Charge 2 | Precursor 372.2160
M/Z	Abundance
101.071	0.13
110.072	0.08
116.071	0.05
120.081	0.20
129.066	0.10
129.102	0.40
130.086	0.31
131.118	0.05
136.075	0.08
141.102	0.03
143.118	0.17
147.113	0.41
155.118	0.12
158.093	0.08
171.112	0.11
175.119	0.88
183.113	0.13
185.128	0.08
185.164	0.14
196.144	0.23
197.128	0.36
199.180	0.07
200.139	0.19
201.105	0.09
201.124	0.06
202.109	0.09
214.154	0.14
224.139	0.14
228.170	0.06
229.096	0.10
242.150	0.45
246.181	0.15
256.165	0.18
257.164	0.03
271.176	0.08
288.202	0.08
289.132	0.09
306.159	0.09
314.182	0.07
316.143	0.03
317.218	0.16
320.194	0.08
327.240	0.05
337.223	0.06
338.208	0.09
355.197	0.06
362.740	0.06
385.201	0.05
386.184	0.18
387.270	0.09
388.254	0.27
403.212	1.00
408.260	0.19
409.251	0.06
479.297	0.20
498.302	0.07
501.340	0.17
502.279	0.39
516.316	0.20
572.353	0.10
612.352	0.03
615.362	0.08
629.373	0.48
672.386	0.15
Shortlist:
- AGLVPMR (confident)
PTMs: none
Precursor error: +2.0 ppm
Share of listed intensity explained: 37%
Bonds covered: 6 of 6
Protein: dihydroxy-acid dehydratase (NCU04579, Q1K658)
Position in protein: 104-110
Marked peaks: a2 101.071 | b2 129.066 | y1-NH3 158.093 | y1 175.119 | a3 214.154 | b3-H2O 224.139 | b3 242.150 | y2-NH3 289.132 | y2 306.159 | y3-H2O 385.201 | y3-NH3 386.184 | y3 403.212 | y4 502.279 | y5 615.362 | y6 672.386

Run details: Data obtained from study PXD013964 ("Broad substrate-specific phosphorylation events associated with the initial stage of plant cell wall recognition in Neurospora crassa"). Sample species: Neurospora crassa. Conditions of this sample: strain: FGSC 2489; genotype: wild type; medium: Vogel's salts, pre-grown on 2% sucrose; treatment: glucomannodextrins; dose: 2 mM; time: 2 minute. Digestion protease: trypsin. Spectra from Q Exactive.